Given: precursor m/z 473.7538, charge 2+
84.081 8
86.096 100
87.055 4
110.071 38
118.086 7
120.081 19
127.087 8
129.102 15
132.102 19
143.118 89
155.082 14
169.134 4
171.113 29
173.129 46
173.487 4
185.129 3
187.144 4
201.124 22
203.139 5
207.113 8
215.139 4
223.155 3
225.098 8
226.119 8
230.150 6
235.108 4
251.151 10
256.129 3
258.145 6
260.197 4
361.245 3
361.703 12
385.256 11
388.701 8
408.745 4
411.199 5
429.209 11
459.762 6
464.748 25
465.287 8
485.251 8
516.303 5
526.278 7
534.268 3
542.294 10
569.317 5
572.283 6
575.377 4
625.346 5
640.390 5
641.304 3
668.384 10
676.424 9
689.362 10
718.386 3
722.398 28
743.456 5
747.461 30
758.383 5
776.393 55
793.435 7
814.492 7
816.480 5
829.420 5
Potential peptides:
- GLSFLHSSV - 99%
Molecular formula: C43H67N11O13 | Calculated monoisotopic mass: 945.4920 Da | Precursor error: +1.1 ppm | From protein: SCY1-like protein 2 (SCYL2, Q6P3W7) | Position in protein: 164-172 | Protein's organism: Homo sapiens | Residues whose order the peaks leave open: G1-L2, H6-S8
Matched peaks: 86.10 L/I immonium; 143.12 a2+; 776.39 y7+; 110.07 H immonium; 171.11 b2+; 464.75 precursor-H2O++; 120.08 F immonium; 429.21 y4+; 689.36 y6+; 542.29 y5+; 251.15 LH internal; 225.10 HS internal; 207.11 SF-CO internal; 388.70 y7++; 485.25 SFLH internal; 118.09 y1+; 258.15 b3+; 230.15 a3+; 829.42 b8+; 758.38 y7-H2O+; 411.20 y4-H2O+; 235.11 SF internal; 223.16 LH-CO internal
Probable second peptide in the scan: SLATTLTKI, charge 2, m/z 474.29; its peaks: 132.10 y1+; 201.12 b2+; 260.20 y2+; 361.25 y3+; 575.38 y5+; 676.42 y6+; 747.46 y7+; 816.48 b8+

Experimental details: The analysed material came from Homo sapiens. Recorded for this sample: run type: fraction series; strain: SK-N-MC expressing HLA-A*02:01; material: cells; health: Ewing sarcoma; treatment: interferon gamma; dose: 100 IU/mL; time: 24 h; extract: HLA class I peptides (bb7.2 immunoprecipitation); fraction: 3. The peptides were measured without protease digestion. Measured on Orbitrap Fusion (HCD).